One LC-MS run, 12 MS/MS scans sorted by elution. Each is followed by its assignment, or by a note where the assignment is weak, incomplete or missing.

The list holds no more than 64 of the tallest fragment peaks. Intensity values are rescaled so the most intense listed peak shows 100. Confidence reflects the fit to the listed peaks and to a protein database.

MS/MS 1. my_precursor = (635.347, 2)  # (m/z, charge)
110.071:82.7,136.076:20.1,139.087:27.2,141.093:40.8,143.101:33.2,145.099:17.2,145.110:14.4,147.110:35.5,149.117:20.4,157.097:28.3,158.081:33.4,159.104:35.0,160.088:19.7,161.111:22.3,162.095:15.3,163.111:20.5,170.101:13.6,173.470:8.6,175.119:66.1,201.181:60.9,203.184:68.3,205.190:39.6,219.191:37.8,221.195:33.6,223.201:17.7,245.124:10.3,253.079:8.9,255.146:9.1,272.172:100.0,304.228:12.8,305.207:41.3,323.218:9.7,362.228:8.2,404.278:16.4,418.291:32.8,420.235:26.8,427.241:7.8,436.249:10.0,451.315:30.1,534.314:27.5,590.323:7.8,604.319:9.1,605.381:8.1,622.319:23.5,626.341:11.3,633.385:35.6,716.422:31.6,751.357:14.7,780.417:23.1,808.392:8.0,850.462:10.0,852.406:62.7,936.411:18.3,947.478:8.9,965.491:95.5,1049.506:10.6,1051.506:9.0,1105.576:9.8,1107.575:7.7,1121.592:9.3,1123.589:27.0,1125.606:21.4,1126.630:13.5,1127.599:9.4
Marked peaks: 175.12 = y1; 622.32 = y6; 751.36 = y7; 852.41 = y8; 418.29 = b1; 245.12 = y2-NH3; 626.34 = p-H2O++
Candidate peptides: {"[iTRAQ8plex]-ITESSSVSR": "very likely"}

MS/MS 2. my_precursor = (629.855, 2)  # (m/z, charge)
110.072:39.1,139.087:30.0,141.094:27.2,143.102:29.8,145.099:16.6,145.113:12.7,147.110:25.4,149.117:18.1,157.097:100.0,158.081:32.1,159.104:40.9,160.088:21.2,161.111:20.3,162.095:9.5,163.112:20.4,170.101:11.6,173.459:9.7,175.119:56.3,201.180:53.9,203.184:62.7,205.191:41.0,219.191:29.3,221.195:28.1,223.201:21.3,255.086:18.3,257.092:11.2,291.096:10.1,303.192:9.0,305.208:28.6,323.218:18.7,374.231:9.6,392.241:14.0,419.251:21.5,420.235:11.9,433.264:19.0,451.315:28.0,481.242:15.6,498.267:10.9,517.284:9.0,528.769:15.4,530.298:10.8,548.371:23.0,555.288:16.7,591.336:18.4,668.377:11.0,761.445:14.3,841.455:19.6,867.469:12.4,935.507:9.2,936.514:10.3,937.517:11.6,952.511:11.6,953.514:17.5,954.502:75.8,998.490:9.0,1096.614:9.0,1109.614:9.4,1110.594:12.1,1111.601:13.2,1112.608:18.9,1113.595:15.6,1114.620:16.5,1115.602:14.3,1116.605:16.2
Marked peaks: 175.12 = y1; 498.27 = y4; 555.29 = y5; 668.38 = y6; 867.47 = y8; 392.24 = b1; 591.34 = b3; 761.45 = b5; 481.24 = y4-NH3
Candidate peptides: {"[iTRAQ8plex]-SAQLGPPER": "very likely"}

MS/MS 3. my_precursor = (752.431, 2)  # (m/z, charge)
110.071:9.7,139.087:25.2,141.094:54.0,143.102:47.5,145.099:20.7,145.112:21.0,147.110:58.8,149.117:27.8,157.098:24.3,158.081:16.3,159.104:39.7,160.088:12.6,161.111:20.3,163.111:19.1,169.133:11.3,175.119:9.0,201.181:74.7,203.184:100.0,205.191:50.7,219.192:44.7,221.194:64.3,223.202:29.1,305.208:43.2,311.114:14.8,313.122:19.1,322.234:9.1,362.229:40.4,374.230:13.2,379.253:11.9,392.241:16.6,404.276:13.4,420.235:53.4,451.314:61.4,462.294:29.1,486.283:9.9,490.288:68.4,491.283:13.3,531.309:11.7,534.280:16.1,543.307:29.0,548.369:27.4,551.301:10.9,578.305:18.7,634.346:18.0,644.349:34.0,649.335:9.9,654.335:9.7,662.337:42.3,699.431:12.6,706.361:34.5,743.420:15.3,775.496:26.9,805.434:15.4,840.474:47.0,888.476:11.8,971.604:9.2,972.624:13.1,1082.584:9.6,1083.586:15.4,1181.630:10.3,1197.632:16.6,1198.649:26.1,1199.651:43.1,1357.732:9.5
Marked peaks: 451.31 = y1; 699.43 = y3; 392.24 = b1; 578.31 = b3; 706.36 = b4; 805.43 = b5; 888.48 = b6-H2O; 743.42 = p-H2O++; 305.21 = whole tag
Candidate peptides: {"[iTRAQ8plex]-SGEQVTFK[iTRAQ8plex]": "very likely"}

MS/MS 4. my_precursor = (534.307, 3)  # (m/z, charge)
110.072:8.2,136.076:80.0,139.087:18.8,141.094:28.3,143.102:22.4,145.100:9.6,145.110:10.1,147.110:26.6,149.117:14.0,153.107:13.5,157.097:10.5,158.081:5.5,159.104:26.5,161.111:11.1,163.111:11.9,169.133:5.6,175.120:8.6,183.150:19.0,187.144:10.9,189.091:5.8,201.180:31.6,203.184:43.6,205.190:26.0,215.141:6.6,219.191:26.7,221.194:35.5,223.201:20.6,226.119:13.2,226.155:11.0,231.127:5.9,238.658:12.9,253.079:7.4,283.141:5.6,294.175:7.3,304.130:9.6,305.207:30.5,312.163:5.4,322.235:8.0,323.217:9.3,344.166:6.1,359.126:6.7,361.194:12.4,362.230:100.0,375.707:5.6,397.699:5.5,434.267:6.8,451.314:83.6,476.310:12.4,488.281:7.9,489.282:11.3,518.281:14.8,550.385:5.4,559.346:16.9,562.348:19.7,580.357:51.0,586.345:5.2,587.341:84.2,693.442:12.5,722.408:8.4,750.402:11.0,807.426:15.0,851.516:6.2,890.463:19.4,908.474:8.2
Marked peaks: 451.31 = y1; 580.36 = y2; 693.44 = y3; 851.52 = y5; 362.23 = b1; 587.34 = b3; 750.40 = b4; 807.43 = b5; 908.47 = b6; 562.35 = y2-H2O; 890.46 = b6-H2O; 559.35 = a3; 722.41 = a4; 226.12 = internal PQ; 136.08 = Y immonium
Candidate peptides: {"[iTRAQ8plex]-GPQYGTLEK[iTRAQ8plex]": "near certain"}

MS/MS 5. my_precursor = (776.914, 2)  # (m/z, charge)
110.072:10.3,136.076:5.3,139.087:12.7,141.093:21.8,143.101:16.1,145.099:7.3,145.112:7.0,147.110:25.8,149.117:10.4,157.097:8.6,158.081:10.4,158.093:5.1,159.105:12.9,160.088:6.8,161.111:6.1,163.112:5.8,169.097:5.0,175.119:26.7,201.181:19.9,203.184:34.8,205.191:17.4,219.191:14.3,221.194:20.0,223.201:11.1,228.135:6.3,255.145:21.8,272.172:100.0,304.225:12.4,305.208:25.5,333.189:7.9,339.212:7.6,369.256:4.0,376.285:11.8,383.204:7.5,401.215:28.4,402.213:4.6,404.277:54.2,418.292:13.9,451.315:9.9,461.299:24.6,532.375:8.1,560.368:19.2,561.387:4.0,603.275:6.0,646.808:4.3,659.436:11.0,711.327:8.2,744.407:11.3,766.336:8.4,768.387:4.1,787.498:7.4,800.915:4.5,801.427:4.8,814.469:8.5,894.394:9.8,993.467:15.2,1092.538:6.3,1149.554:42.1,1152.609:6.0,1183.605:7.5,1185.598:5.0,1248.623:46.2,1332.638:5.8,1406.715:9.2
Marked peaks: 175.12 = y1; 272.17 = y2; 401.22 = y3; 603.28 = y5; 766.34 = y6; 894.39 = y7; 993.47 = y8; 1092.54 = y9; 1149.55 = y10; 404.28 = b1; 461.30 = b2; 560.37 = b3; 659.44 = b4; 787.50 = b5; 1152.61 = b8; 158.09 = y1-NH3; 255.15 = y2-NH3; 383.20 = y3-H2O; 376.29 = a1; 532.38 = a3; 157.10 = internal GV; 228.14 = internal VQ; 136.08 = Y immonium
Candidate peptides: {"[iTRAQ8plex]-VGVVQYSDEPR": "near certain"}

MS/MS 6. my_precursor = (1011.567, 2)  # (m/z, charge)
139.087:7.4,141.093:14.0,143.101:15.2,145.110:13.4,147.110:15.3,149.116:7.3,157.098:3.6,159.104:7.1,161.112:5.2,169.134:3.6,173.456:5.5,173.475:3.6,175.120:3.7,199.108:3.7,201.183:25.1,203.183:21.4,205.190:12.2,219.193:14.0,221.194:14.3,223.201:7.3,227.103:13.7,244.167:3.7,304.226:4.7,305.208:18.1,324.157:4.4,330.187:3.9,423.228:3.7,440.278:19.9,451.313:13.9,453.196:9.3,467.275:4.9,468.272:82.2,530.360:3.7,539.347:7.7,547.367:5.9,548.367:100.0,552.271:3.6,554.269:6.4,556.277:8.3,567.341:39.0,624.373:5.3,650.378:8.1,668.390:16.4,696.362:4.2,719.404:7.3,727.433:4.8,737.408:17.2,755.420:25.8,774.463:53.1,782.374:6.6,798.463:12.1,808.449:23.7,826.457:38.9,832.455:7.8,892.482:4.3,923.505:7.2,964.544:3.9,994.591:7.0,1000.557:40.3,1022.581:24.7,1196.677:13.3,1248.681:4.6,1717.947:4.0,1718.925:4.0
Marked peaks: 451.31 = y1; 548.37 = y2; 774.46 = y4; 1000.56 = y6; 1196.68 = y8; 468.27 = b1; 567.34 = b2; 668.39 = b3; 755.42 = b4; 826.46 = b5; 923.51 = b6; 1022.58 = b7; 1248.68 = b9; 530.36 = y2-H2O; 650.38 = b3-H2O; 737.41 = b4-H2O; 808.45 = b5-H2O; 440.28 = a1; 539.35 = a2; 798.46 = a5; 199.11 = internal PE-CO; 227.10 = internal PE; 324.16 = internal PEP; 453.20 = internal PEPE
Candidate peptides: {"[iTRAQ8plex]-YVTSAPVPEPEPK[iTRAQ8plex]": "near certain"}

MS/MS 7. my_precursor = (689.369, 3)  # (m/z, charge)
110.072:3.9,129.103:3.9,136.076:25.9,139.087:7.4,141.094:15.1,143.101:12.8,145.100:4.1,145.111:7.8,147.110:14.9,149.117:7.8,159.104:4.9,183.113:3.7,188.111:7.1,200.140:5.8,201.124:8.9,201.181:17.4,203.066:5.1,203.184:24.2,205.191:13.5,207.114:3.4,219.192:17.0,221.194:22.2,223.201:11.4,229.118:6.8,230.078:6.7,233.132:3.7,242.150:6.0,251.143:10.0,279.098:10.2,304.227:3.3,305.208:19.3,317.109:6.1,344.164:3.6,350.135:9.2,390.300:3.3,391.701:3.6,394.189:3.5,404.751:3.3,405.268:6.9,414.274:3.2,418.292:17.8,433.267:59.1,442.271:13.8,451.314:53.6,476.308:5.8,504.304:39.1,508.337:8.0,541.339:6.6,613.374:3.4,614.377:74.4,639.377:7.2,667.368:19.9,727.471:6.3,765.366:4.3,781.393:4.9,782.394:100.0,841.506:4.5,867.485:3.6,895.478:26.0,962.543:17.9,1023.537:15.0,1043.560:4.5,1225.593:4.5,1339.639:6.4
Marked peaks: 451.31 = y1; 614.38 = y2; 841.51 = y4; 1043.56 = y6; 433.27 = b1; 504.30 = b2; 667.37 = b3; 782.39 = b4; 895.48 = b5; 1023.54 = b6; 1225.59 = b8; 1339.64 = b9; 765.37 = b4-NH3; 476.31 = a2; 639.38 = a3; 867.49 = a5; 201.12 = internal DL-CO; 203.07 = internal SD; 229.12 = internal DL; 230.08 = internal DN; 242.15 = internal LQ; 279.10 = internal YD; 317.11 = internal SDN; 350.14 = internal AYD; 136.08 = Y immonium
Candidate peptides: {"[iTRAQ8plex]-QAYDLQSDNIYK[iTRAQ8plex]": "near certain"}

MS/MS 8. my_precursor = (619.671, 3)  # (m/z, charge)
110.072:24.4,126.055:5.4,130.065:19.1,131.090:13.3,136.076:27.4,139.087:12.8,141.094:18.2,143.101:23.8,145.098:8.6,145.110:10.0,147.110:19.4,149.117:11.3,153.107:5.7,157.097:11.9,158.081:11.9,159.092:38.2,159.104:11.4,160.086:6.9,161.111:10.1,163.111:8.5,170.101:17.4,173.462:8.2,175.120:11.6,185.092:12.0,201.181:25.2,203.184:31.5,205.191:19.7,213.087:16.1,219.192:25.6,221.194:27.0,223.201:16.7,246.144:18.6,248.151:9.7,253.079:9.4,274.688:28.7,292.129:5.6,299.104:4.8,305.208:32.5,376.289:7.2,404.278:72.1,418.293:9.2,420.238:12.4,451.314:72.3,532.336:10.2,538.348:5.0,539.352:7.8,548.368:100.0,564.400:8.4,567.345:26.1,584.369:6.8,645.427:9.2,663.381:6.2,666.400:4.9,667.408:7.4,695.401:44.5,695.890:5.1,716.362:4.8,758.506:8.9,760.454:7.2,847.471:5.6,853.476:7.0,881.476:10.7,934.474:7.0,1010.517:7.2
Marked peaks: 451.31 = y1; 548.37 = y2; 274.69 = y2++; 760.45 = y4; 847.47 = y5; 404.28 = b1; 567.35 = b2; 695.40 = b3; 881.48 = b4; 1010.52 = b5; 376.29 = a1; 539.35 = a2; 667.41 = a3; 853.48 = a4; 157.10 = internal SP-CO; 185.09 = internal SP; 213.09 = internal PD; 292.13 = internal YQ; 136.08 = Y immonium; 159.09 = W immonium
Candidate peptides: {"[iTRAQ8plex]-VYQWESPDPK[iTRAQ8plex]": "near certain"}

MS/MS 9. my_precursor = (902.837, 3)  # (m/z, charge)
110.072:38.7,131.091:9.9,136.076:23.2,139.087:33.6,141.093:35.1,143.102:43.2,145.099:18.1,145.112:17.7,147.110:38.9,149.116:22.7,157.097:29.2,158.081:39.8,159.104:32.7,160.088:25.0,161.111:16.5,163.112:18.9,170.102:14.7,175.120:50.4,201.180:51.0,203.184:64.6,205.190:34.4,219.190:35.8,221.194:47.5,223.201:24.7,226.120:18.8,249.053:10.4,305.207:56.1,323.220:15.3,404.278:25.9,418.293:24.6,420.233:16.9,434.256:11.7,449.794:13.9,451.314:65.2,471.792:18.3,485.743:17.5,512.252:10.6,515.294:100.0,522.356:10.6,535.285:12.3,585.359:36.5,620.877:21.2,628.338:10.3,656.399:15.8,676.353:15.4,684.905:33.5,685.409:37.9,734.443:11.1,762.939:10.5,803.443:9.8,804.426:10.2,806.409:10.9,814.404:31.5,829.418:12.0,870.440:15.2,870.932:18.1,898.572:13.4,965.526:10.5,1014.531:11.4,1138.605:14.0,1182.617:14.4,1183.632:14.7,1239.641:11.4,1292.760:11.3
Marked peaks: none
Candidate peptides: no confident match

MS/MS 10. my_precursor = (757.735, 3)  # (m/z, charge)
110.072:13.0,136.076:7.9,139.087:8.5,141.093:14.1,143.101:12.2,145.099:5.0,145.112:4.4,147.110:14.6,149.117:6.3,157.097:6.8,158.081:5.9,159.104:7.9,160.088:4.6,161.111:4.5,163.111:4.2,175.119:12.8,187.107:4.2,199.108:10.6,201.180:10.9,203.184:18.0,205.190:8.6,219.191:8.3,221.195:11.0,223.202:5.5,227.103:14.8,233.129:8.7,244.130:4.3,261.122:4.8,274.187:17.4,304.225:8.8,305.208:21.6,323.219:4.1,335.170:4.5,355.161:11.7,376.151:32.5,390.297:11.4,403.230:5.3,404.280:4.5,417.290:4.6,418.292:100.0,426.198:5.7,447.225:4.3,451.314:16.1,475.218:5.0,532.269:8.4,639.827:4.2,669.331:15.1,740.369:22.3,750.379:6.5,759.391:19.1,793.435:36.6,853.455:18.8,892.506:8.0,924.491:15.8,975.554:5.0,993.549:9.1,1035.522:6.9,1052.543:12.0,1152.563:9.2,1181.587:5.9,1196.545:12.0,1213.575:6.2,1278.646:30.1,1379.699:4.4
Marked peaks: 175.12 = y1; 274.19 = y2; 403.23 = y3; 532.27 = y4; 669.33 = y5; 335.17 = y5++; 740.37 = y6; 853.46 = y7; 924.49 = y8; 1052.54 = y9; 1181.59 = y10; 1278.65 = y11; 639.83 = y11++; 1379.70 = y12; 418.29 = b1; 793.44 = b4; 892.51 = b5; 993.55 = b6; 1035.52 = y9-NH3; 975.55 = b6-H2O; 390.30 = a1; 199.11 = internal TP; 227.10 = internal PE; 233.13 = internal PY-CO; 261.12 = internal PY; 355.16 = internal PEQ; 376.15 = internal PYD; 426.20 = internal PEQA; 475.22 = internal PYDV; 110.07 = H immonium; 136.08 = Y immonium
Candidate peptides: {"[iTRAQ8plex]-LPYDVTPEQALAHEEVR": "near certain"}

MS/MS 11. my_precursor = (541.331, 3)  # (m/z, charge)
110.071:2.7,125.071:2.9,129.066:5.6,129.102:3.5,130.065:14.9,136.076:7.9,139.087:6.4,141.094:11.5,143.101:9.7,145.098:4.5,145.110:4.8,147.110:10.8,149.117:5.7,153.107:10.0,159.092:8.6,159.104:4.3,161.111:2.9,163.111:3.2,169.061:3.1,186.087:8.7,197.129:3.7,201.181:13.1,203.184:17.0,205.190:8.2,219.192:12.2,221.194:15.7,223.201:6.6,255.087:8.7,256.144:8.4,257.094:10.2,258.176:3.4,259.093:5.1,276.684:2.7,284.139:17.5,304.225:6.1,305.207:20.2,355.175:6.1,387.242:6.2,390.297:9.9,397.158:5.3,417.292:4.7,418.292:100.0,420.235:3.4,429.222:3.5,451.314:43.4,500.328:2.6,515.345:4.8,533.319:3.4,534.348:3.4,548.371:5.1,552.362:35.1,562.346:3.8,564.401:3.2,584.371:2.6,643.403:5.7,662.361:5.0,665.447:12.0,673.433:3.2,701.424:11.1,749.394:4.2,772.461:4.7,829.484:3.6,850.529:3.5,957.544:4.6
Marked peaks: 451.31 = y1; 552.36 = y2; 276.68 = y2++; 665.45 = y3; 850.53 = y5; 418.29 = b1; 515.35 = b2; 701.42 = b3; 772.46 = b4; 829.48 = b5; 957.54 = b6; 534.35 = y2-H2O; 390.30 = a1; 673.43 = a3; 129.07 = internal AG; 186.09 = internal GQ; 256.14 = internal PW-CO; 284.14 = internal PW; 355.18 = internal PWA; 159.09 = W immonium
Candidate peptides: {"[iTRAQ8plex]-LPWAGQLTK[iTRAQ8plex]": "near certain"}

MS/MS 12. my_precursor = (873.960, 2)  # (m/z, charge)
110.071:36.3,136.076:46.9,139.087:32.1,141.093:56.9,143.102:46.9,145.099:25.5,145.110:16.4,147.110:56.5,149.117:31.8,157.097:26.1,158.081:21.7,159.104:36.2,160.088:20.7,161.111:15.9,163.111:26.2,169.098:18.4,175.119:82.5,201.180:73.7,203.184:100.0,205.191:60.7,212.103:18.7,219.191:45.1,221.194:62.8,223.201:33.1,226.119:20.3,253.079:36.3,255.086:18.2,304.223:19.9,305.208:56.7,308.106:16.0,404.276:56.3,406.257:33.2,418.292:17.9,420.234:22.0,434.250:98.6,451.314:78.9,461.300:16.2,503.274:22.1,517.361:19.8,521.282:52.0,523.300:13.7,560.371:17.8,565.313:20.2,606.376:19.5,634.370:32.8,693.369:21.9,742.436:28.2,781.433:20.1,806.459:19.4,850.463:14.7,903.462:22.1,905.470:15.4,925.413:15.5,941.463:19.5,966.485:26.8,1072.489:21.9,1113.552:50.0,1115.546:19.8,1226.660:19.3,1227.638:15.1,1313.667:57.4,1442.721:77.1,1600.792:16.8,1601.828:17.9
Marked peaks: 175.12 = y1; 565.31 = y4; 693.37 = y5; 806.46 = y6; 966.49 = y7; 1113.55 = y8; 1313.67 = y10; 434.25 = b1; 521.28 = b2; 634.37 = b3; 781.43 = b4; 941.46 = b5; 503.27 = b2-H2O; 1442.72 = b9-NH3; 406.26 = a1; 606.38 = a3; 136.08 = Y immonium
Candidate peptides: {"[iTRAQ8plex]-ESIFC[Carbamidomethyl]IQYNIR": "near certain"}

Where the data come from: The sample was taken from Sus scrofa domesticus. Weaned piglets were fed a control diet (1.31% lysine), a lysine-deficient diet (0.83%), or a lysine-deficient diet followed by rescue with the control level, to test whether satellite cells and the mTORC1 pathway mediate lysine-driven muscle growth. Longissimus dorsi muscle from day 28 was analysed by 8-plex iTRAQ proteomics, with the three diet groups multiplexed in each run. Sample details: run type: fraction series; strain: Duroc x Landrace x Large White crossbred; material: longissimus dorsi skeletal muscle; multiplexed diets: control (1.31% lysine), lysine deficiency (0.83% lysine), lysine rescue, pooled reference; fraction: 10. Enzyme: trypsin. Acquired on Orbitrap Fusion with HCD.